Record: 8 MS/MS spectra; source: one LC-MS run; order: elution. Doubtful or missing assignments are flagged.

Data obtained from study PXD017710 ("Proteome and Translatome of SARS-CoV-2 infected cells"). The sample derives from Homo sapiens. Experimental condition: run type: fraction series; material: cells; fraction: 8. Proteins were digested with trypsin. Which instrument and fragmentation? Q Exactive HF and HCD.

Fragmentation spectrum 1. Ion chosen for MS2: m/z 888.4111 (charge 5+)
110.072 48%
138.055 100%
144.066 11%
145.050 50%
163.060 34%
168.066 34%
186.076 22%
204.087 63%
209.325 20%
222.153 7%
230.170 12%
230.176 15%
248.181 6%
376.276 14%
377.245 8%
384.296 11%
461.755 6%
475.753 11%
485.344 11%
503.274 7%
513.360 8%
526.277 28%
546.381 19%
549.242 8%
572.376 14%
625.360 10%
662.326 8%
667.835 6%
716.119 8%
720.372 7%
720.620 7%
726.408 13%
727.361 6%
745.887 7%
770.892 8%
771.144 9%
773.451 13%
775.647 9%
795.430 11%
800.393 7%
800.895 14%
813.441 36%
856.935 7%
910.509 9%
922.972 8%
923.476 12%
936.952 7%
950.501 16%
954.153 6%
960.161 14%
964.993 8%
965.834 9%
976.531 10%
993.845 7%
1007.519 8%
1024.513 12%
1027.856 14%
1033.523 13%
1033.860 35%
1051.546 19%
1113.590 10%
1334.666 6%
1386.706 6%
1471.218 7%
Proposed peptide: (+229.16)-AQLENHEPEEEEEEEMETEEK(+229.16)EAGGSDEEQEK(+229.16) isolated at M+3 (confidence 0.40)
Labelled peaks:
110.072 48% (immonium H)
138.055 100% (?)
144.066 11% (?)
145.050 50% (?)
163.060 34% (?)
168.066 34% (?)
186.076 22% (?)
204.087 63% (?)
209.325 20% (?)
222.153 7% (?)
230.170 12% (tag ion)
230.176 15% (?)
248.181 6% (?)
376.276 14% (y1)
377.245 8% (?)
384.296 11% (?)
461.755 6% (b6++)
475.753 11% (?)
485.344 11% (?)
503.274 7% (?)
513.360 8% (?)
526.277 28% (b7++)
546.381 19% (?)
549.242 8% (?)
572.376 14% (?)
625.360 10% (?)
662.326 8% (?)
667.835 6% (?)
716.119 8% (?)
720.372 7% (?)
720.620 7% (?)
726.408 13% (?)
727.361 6% (?)
745.887 7% (?)
770.892 8% (?)
771.144 9% (?)
773.451 13% (?)
775.647 9% (?)
795.430 11% (?)
800.393 7% (?)
800.895 14% (?)
813.441 36% (?)
856.935 7% (?)
910.509 9% (?)
922.972 8% (?)
923.476 12% (?)
936.952 7% (?)
950.501 16% (?)
954.153 6% (?)
960.161 14% (?)
964.993 8% (?)
965.834 9% (?)
976.531 10% (?)
993.845 7% (?)
1007.519 8% (?)
1024.513 12% (?)
1027.856 14% (?)
1033.523 13% (b7-H2O)
1033.860 35% (?)
1051.546 19% (b7)
1113.590 10% (?)
1334.666 6% (?)
1386.706 6% (?)
1471.218 7% (?)

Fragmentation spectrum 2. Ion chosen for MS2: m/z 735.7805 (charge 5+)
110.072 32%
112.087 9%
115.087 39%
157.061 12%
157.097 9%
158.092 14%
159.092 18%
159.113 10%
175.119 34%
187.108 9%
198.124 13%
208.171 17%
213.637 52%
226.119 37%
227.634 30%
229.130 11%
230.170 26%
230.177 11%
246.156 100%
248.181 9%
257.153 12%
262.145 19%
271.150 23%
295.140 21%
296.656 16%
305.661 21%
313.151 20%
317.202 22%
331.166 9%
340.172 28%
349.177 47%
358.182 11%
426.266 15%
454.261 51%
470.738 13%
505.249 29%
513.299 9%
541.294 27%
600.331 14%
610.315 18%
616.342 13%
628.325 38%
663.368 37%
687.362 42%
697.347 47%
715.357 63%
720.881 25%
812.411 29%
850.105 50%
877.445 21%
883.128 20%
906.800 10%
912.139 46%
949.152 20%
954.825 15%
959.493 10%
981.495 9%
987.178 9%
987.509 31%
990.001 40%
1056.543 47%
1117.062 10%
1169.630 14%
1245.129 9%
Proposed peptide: (+229.16)-SHSSSPQSVLWNRPQPSEDRLPSQQGLAEAR isolated at M+1 (confidence 0.99)
Backbone bonds with an ion: 19 of 30 | Residues the ladder does not order: L10-R13, P14-Q15, P16-E18, S23-Q25, G26-E29
Labelled peaks:
110.072 32% (immonium H)
112.087 9% (immonium R-NH3)
115.087 39% (?)
157.061 12% (?)
157.097 9% (?)
158.092 14% (y1-NH3)
159.092 18% (immonium W)
159.113 10% (internal-SV-CO)
175.119 34% (y1)
187.108 9% (internal-SV)
198.124 13% (internal-PQ-CO)
208.171 17% (?)
213.637 52% (?)
226.119 37% (internal-PQ)
227.634 30% (b2++)
229.130 11% (y2-NH3)
230.170 26% (tag ion)
230.177 11% (?)
246.156 100% (y2)
248.181 9% (?)
257.153 12% (?)
262.145 19% (b3-H2O++)
271.150 23% (b3++)
295.140 21% (internal-SPQ-H2O)
296.656 16% (?)
305.661 21% (b4-H2O++)
313.151 20% (internal-SPQ)
317.202 22% (b1)
331.166 9% (?)
340.172 28% (?)
349.177 47% (b5-H2O++)
358.182 11% (b5++)
426.266 15% (a2)
454.261 51% (b2)
470.738 13% (b7++)
505.249 29% (b8-H2O++)
513.299 9% (a3)
541.294 27% (b3)
600.331 14% (a4)
610.315 18% (b4-H2O)
616.342 13% (y6)
628.325 38% (b4)
663.368 37% (y12++)
687.362 42% (a5)
697.347 47% (b5-H2O)
715.357 63% (b5)
720.881 25% (y13++)
812.411 29% (b6)
850.105 50% (y22+++)
877.445 21% (y16++)
883.128 20% (y23+++)
906.800 10% (?)
912.139 46% (y24+++)
949.152 20% (?)
954.825 15% (y25+++)
959.493 10% (y9)
981.495 9% (y18-NH3++)
987.178 9% (y26+++)
987.509 31% (y26+++ M+1)
990.001 40% (y18++)
1056.543 47% (y10)
1117.062 10% (?)
1169.630 14% (y11)
1245.129 9% (?)

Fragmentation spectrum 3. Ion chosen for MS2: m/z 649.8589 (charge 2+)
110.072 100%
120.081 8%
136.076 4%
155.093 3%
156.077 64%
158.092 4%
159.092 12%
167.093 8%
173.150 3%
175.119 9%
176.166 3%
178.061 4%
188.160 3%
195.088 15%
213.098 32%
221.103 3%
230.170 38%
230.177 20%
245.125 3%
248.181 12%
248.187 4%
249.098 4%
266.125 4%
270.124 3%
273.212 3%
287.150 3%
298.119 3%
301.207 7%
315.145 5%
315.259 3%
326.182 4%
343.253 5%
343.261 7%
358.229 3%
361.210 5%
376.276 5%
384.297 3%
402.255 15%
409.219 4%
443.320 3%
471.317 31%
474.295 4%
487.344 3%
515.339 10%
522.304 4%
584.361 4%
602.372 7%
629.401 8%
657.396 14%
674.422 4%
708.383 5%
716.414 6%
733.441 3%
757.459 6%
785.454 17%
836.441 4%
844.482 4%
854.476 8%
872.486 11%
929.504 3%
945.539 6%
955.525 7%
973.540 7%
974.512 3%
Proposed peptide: (+229.16)-LQWQSTLGH (confidence 0.99)
Backbone bonds with an ion: 8 of 8 | Residues the ladder does not order: none
Labelled peaks:
110.072 100% (immonium H)
120.081 8% (?)
136.076 4% (?)
155.093 3% (?)
156.077 64% (y1)
158.092 4% (?)
159.092 12% (immonium W)
167.093 8% (?)
173.150 3% (?)
175.119 9% (?)
176.166 3% (?)
178.061 4% (?)
188.160 3% (?)
195.088 15% (y2-H2O)
213.098 32% (y2)
221.103 3% (?)
230.170 38% (tag ion)
230.177 20% (?)
245.125 3% (?)
248.181 12% (?)
248.187 4% (?)
249.098 4% (?)
266.125 4% (?)
270.124 3% (?)
273.212 3% (?)
287.150 3% (internal-QW-CO)
298.119 3% (?)
301.207 7% (?)
315.145 5% (internal-QW)
315.259 3% (a1)
326.182 4% (y3)
343.253 5% (b1)
343.261 7% (?)
358.229 3% (?)
361.210 5% (?)
376.276 5% (?)
384.297 3% (?)
402.255 15% (?)
409.219 4% (y4-H2O)
443.320 3% (a2)
471.317 31% (b2)
474.295 4% (?)
487.344 3% (?)
515.339 10% (?)
522.304 4% (?)
584.361 4% (?)
602.372 7% (?)
629.401 8% (a3)
657.396 14% (b3)
674.422 4% (?)
708.383 5% (?)
716.414 6% (?)
733.441 3% (?)
757.459 6% (a4)
785.454 17% (b4)
836.441 4% (?)
844.482 4% (?)
854.476 8% (b5-H2O)
872.486 11% (b5)
929.504 3% (?)
945.539 6% (a6)
955.525 7% (b6-H2O)
973.540 7% (b6)
974.512 3% (?)

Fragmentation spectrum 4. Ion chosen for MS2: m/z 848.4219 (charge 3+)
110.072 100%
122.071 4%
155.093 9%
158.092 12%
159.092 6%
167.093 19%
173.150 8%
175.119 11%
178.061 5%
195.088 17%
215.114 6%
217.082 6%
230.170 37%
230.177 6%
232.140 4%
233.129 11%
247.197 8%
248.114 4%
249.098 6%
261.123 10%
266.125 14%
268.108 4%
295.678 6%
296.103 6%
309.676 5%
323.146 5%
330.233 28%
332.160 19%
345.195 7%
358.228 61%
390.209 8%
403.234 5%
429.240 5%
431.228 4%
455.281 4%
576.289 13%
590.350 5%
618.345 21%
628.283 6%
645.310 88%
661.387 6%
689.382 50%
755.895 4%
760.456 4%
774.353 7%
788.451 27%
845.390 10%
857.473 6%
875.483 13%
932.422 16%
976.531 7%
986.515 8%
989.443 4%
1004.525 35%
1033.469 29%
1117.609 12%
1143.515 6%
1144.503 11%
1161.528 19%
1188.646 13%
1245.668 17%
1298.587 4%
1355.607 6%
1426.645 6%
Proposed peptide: (+229.16)-QPYAVSELAGHQTSAES(-18.01)WGTGR (confidence 0.90)
Backbone bonds with an ion: 20 of 21 | Residues the ladder does not order: G19-T20
Labelled peaks:
110.072 100% (immonium H)
122.071 4% (?)
155.093 9% (?)
158.092 12% (y1-NH3)
159.092 6% (immonium W)
167.093 19% (internal-GH-CO)
173.150 8% (?)
175.119 11% (y1)
178.061 5% (?)
195.088 17% (internal-GH)
215.114 6% (y2-NH3)
217.082 6% (internal-SE)
230.170 37% (tag ion)
230.177 6% (?)
232.140 4% (y2)
233.129 11% (internal-PY-CO)
247.197 8% (?)
248.114 4% (?)
249.098 6% (?)
261.123 10% (internal-PY)
266.125 14% (internal-HQ)
268.108 4% (?)
295.678 6% (?)
296.103 6% (?)
309.676 5% (?)
323.146 5% (internal-GHQ)
330.233 28% (a1)
332.160 19% (internal-PYA)
345.195 7% (?)
358.228 61% (b1)
390.209 8% (y4)
403.234 5% (?)
429.240 5% (?)
431.228 4% (internal-PYAV)
455.281 4% (b2)
576.289 13% (y5)
590.350 5% (a3)
618.345 21% (b3)
628.283 6% (y6-NH3)
645.310 88% (y6)
661.387 6% (a4)
689.382 50% (b4)
755.895 4% (b12++)
760.456 4% (a5)
774.353 7% (y7)
788.451 27% (b5)
845.390 10% (y8)
857.473 6% (b6-H2O)
875.483 13% (b6)
932.422 16% (y9)
976.531 7% (a7)
986.515 8% (b7-H2O)
989.443 4% (?)
1004.525 35% (b7)
1033.469 29% (y10)
1117.609 12% (b8)
1143.515 6% (y11-H2O)
1144.503 11% (y11-NH3)
1161.528 19% (y11)
1188.646 13% (b9)
1245.668 17% (b10)
1298.587 4% (y12)
1355.607 6% (y13)
1426.645 6% (y14)

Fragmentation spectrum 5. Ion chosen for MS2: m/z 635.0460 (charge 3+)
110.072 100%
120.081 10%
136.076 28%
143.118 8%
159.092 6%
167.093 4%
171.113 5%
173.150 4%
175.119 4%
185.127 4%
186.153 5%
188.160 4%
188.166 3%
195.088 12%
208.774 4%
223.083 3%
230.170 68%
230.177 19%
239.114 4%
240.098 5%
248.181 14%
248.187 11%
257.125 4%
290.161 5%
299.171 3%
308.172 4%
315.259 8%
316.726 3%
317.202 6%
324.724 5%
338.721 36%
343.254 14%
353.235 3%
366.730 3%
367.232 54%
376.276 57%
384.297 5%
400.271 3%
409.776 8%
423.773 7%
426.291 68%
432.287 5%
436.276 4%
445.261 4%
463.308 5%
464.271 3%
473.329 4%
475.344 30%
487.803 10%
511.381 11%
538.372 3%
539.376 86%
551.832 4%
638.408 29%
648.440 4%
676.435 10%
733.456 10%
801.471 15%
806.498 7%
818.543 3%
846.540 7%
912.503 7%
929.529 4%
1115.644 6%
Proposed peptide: (+229.16)-LT(-18.01)LHGLQQYYVK(+229.16) (confidence 0.90)
Backbone bonds with an ion: 11 of 11 | Residues the ladder does not order: none
Labelled peaks:
110.072 100% (immonium H)
120.081 10% (?)
136.076 28% (immonium Y)
143.118 8% (internal-GL-CO)
159.092 6% (?)
167.093 4% (internal-HG-CO)
171.113 5% (internal-GL)
173.150 4% (?)
175.119 4% (?)
185.127 4% (?)
186.153 5% (?)
188.160 4% (?)
188.166 3% (?)
195.088 12% (internal-HG)
208.774 4% (?)
223.083 3% (?)
230.170 68% (tag ion)
230.177 19% (?)
239.114 4% (?)
240.098 5% (?)
248.181 14% (?)
248.187 11% (?)
257.125 4% (internal-QQ)
290.161 5% (?)
299.171 3% (internal-GLQ)
308.172 4% (internal-LHG)
315.259 8% (a1)
316.726 3% (?)
317.202 6% (?)
324.724 5% (?)
338.721 36% (b4++)
343.254 14% (b1)
353.235 3% (?)
366.730 3% (?)
367.232 54% (b5++)
376.276 57% (y1)
384.297 5% (?)
400.271 3% (?)
409.776 8% (?)
423.773 7% (b6++)
426.291 68% (b2)
432.287 5% (?)
436.276 4% (?)
445.261 4% (?)
463.308 5% (?)
464.271 3% (?)
473.329 4% (?)
475.344 30% (y2)
487.803 10% (b7++)
511.381 11% (a3)
538.372 3% (?)
539.376 86% (b3)
551.832 4% (b8++)
638.408 29% (y3)
648.440 4% (a4)
676.435 10% (b4)
733.456 10% (b5)
801.471 15% (y4)
806.498 7% (?)
818.543 3% (a6)
846.540 7% (b6)
912.503 7% (y5-NH3)
929.529 4% (y5)
1115.644 6% (?)

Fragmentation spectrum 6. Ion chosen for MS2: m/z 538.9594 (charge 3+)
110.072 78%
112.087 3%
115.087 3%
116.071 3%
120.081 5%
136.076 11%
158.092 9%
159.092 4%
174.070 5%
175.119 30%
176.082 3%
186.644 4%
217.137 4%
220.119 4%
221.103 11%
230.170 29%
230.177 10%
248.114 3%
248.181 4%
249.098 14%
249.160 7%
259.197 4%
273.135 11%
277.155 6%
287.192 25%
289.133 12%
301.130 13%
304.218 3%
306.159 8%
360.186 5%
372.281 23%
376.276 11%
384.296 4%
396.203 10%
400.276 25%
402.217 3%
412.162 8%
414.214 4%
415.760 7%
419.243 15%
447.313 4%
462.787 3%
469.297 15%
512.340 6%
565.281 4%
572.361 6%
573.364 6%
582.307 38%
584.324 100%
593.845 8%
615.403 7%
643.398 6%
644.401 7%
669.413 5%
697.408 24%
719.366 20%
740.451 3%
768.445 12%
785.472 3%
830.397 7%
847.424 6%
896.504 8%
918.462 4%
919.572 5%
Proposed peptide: (+229.16)-GIS(-18.01)DLAQHYLMR (confidence 0.90)
Backbone bonds with an ion: 11 of 11 | Residues the ladder does not order: none
Labelled peaks:
110.072 78% (immonium H)
112.087 3% (immonium R-NH3)
115.087 3% (?)
116.071 3% (?)
120.081 5% (?)
136.076 11% (immonium Y)
158.092 9% (y1-NH3)
159.092 4% (?)
174.070 5% (?)
175.119 30% (y1)
176.082 3% (?)
186.644 4% (?)
217.137 4% (?)
220.119 4% (?)
221.103 11% (?)
230.170 29% (tag ion)
230.177 10% (?)
248.114 3% (?)
248.181 4% (?)
249.098 14% (?)
249.160 7% (internal-YL-CO)
259.197 4% (a1)
273.135 11% (internal-HY-CO)
277.155 6% (internal-YL)
287.192 25% (b1)
289.133 12% (y2-NH3)
301.130 13% (internal-HY)
304.218 3% (?)
306.159 8% (y2)
360.186 5% (y5++)
372.281 23% (a2)
376.276 11% (?)
384.296 4% (?)
396.203 10% (?)
400.276 25% (b2)
402.217 3% (y3-NH3)
412.162 8% (?)
414.214 4% (internal-HYL)
415.760 7% (?)
419.243 15% (y3)
447.313 4% (?)
462.787 3% (?)
469.297 15% (b3)
512.340 6% (?)
565.281 4% (y4-NH3)
572.361 6% (?)
573.364 6% (?)
582.307 38% (y4)
584.324 100% (b4)
593.845 8% (?)
615.403 7% (?)
643.398 6% (?)
644.401 7% (?)
669.413 5% (a5)
697.408 24% (b5)
719.366 20% (y5)
740.451 3% (a6)
768.445 12% (b6)
785.472 3% (?)
830.397 7% (y6-NH3)
847.424 6% (y6)
896.504 8% (b7)
918.462 4% (y7)
919.572 5% (?)

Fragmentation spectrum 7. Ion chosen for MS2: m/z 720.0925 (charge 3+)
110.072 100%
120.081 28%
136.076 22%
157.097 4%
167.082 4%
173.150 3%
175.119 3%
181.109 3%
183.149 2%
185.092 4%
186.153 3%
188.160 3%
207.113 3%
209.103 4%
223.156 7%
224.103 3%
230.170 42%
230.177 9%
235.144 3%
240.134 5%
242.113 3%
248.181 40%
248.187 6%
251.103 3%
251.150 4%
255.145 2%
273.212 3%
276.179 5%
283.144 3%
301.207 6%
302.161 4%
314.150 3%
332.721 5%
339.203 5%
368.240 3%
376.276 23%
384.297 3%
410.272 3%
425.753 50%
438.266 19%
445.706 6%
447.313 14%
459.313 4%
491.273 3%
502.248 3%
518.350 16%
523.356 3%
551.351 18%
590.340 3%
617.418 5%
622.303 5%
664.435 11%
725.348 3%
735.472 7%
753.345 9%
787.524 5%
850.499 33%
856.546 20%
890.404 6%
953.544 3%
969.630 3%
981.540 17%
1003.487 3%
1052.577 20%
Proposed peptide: (+229.16)-AHLLADMAHIS(-18.01)GLVAAK(+229.16) (confidence 0.90)
Backbone bonds with an ion: 15 of 16 | Residues the ladder does not order: G12-L13
Labelled peaks:
110.072 100% (immonium H)
120.081 28% (?)
136.076 22% (?)
157.097 4% (?)
167.082 4% (?)
173.150 3% (?)
175.119 3% (?)
181.109 3% (internal-AH-CO)
183.149 2% (?)
185.092 4% (?)
186.153 3% (?)
188.160 3% (?)
207.113 3% (?)
209.103 4% (internal-AH)
223.156 7% (internal-HL-CO)
224.103 3% (?)
230.170 42% (tag ion)
230.177 9% (?)
235.144 3% (?)
240.134 5% (internal-IS(-18.01)G)
242.113 3% (?)
248.181 40% (?)
248.187 6% (?)
251.103 3% (?)
251.150 4% (internal-HL)
255.145 2% (?)
273.212 3% (a1)
276.179 5% (b3++)
283.144 3% (?)
301.207 6% (b1)
302.161 4% (?)
314.150 3% (?)
332.721 5% (b4++)
339.203 5% (internal-S(-18.01)GLV)
368.240 3% (b5++)
376.276 23% (y1)
384.297 3% (?)
410.272 3% (a2)
425.753 50% (b6++)
438.266 19% (b2)
445.706 6% (?)
447.313 14% (y2)
459.313 4% (?)
491.273 3% (b7++)
502.248 3% (?)
518.350 16% (y3)
523.356 3% (a3)
551.351 18% (b3)
590.340 3% (?)
617.418 5% (y4)
622.303 5% (?)
664.435 11% (b4)
725.348 3% (?)
735.472 7% (b5)
753.345 9% (?)
787.524 5% (y6)
850.499 33% (b6)
856.546 20% (y7)
890.404 6% (?)
953.544 3% (a7)
969.630 3% (y8)
981.540 17% (b7)
1003.487 3% (?)
1052.577 20% (b8)

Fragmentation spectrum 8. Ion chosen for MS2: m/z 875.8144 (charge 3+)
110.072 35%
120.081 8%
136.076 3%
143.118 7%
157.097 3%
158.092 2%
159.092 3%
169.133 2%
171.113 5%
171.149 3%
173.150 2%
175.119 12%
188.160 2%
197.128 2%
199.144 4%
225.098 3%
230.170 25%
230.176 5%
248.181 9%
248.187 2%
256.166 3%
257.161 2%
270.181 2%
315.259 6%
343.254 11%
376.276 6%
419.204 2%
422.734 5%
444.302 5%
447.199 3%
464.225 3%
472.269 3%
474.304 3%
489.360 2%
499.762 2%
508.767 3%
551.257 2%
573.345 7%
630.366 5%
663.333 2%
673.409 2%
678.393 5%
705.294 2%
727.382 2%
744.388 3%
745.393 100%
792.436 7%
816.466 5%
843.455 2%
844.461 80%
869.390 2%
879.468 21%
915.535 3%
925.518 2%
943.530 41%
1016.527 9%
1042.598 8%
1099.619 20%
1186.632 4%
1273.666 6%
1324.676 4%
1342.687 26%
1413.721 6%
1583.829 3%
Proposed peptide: (+229.16)-ITEGDVVVGIAS(-18.01)SGLHSNGFSLVR (confidence 0.85)
Backbone bonds with an ion: 19 of 23 | Residues the ladder does not order: G14-L15, G19-F20, S21-V23
Labelled peaks:
110.072 35% (immonium H)
120.081 8% (immonium F)
136.076 3% (?)
143.118 7% (internal-GI-CO)
157.097 3% (internal-VG)
158.092 2% (y1-NH3)
159.092 3% (?)
169.133 2% (?)
171.113 5% (internal-GI)
171.149 3% (internal-VV-CO)
173.150 2% (?)
175.119 12% (y1)
188.160 2% (?)
197.128 2% (?)
199.144 4% (internal-VV)
225.098 3% (internal-HS)
230.170 25% (tag ion)
230.176 5% (?)
248.181 9% (?)
248.187 2% (?)
256.166 3% (internal-VVG)
257.161 2% (y2-NH3)
270.181 2% (internal-VGI)
315.259 6% (a1)
343.254 11% (b1)
376.276 6% (?)
419.204 2% (?)
422.734 5% (?)
444.302 5% (b2)
447.199 3% (?)
464.225 3% (?)
472.269 3% (?)
474.304 3% (y4)
489.360 2% (?)
499.762 2% (y9-H2O++)
508.767 3% (y9++)
551.257 2% (?)
573.345 7% (b3)
630.366 5% (b4)
663.333 2% (y13-NH3++)
673.409 2% (?)
678.393 5% (y6)
705.294 2% (?)
727.382 2% (b5-H2O)
744.388 3% (?)
745.393 100% (b5)
792.436 7% (y7)
816.466 5% (a6)
843.455 2% (?)
844.461 80% (b6)
869.390 2% (?)
879.468 21% (y8)
915.535 3% (a7)
925.518 2% (b7-H2O)
943.530 41% (b7)
1016.527 9% (y9)
1042.598 8% (b8)
1099.619 20% (b9)
1186.632 4% (y11)
1273.666 6% (y12)
1324.676 4% (y13-H2O)
1342.687 26% (y13)
1413.721 6% (y14)
1583.829 3% (y16)